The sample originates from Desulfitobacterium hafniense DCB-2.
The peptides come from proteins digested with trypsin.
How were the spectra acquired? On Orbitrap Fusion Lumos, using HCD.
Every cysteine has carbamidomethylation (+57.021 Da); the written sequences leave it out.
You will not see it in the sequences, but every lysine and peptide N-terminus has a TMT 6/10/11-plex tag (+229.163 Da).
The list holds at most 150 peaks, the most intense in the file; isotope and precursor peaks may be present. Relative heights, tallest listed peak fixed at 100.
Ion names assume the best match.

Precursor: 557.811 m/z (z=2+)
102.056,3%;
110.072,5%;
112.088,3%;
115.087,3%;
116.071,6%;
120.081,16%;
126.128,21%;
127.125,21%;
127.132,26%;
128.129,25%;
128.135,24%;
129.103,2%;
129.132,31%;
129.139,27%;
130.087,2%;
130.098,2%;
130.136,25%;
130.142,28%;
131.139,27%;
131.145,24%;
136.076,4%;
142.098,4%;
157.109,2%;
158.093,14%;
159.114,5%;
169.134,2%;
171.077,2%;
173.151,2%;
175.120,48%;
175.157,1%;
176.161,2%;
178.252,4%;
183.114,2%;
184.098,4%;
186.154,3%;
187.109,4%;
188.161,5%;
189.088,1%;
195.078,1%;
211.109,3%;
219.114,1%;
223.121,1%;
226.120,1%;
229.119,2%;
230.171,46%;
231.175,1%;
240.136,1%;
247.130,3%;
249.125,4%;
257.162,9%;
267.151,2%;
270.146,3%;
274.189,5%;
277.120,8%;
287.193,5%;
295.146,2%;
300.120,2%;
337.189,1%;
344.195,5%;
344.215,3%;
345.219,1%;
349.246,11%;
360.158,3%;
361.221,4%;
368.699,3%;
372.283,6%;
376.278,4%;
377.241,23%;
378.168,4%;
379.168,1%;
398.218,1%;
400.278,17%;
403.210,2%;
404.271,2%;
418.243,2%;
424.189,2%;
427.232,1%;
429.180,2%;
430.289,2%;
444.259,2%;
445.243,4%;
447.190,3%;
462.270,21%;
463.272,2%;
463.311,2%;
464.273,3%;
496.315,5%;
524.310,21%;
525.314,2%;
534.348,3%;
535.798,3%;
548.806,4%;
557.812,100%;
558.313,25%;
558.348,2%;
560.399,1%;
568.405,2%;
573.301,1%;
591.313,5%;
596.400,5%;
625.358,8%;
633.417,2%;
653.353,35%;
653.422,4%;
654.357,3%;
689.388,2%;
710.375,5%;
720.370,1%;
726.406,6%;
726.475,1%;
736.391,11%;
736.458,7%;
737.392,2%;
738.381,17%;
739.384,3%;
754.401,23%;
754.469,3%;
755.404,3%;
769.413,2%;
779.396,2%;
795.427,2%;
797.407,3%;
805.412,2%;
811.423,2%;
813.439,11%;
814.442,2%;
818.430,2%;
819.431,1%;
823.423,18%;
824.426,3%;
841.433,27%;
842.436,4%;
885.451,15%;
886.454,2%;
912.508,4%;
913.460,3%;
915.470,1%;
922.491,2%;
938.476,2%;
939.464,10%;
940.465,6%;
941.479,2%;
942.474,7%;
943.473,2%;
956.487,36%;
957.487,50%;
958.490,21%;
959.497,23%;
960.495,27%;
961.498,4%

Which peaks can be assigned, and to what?
175.120 y1+ +R | 274.189 y2+ +V | 361.221 y3+ +S | 462.270 y4+ +T | 591.313 y5+ +E | 738.381 y6+ +F | 377.241 b1+ +F | 524.310 b2+ +F | 653.353 b3+ +E | 754.401 b4+ +T | 841.433 b5+ +S | 157.109 y1-H2O+ | 158.093 y1-NH3+ | 257.162 y2-NH3+ | 344.195 y3-NH3+ | 444.259 y4-H2O+ | 445.243 y4-NH3+ | 573.301 y5-H2O+ | 720.370 y6-H2O+ | 736.391 b4-H2O+ | 823.423 b5-H2O+ | 922.491 b6-H2O+ | 349.246 a1+ | 496.315 a2+ | 625.358 a3+ | 726.406 a4+ | 813.439 a5+ | 548.806 parent-H2O++ | 557.812 parent++ | 159.114 int SV-CO | 171.077 int TS-H2O | 187.109 int SV | 189.088 int TS | 249.125 int FE-CO | 277.120 int FE | 360.158 int FET-H2O | 378.168 int FET | 102.056 imm. E | 112.088 imm. R-NH3 | 120.081 imm. F | 230.171 cleaved tag | 126.128 tag reporter | 127.125 tag reporter | 127.132 tag reporter | 128.129 tag reporter | 128.135 tag reporter | 129.132 tag reporter | 129.139 tag reporter | 130.136 tag reporter | 130.142 tag reporter | 131.139 tag reporter | 131.145 tag reporter | 231.175 cleaved tag iso1 | 379.168 int FET iso1 | 463.272 y4+ iso1 | 525.314 b2+ iso1 | 558.313 parent++ iso1 | 654.357 b3+ iso1 | 737.392 b4-H2O+ iso1 | 739.384 y6+ iso1 | 755.404 b4+ iso1 | 814.442 a5+ iso1 | 824.426 b5-H2O+ iso1 | 842.436 b5+ iso1

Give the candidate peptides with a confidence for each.
FFETSVR (confident)

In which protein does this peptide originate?
YicC family protein (Dhaf_3896, B8FSC4), residues 27 to 33.

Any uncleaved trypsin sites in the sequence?
No, none.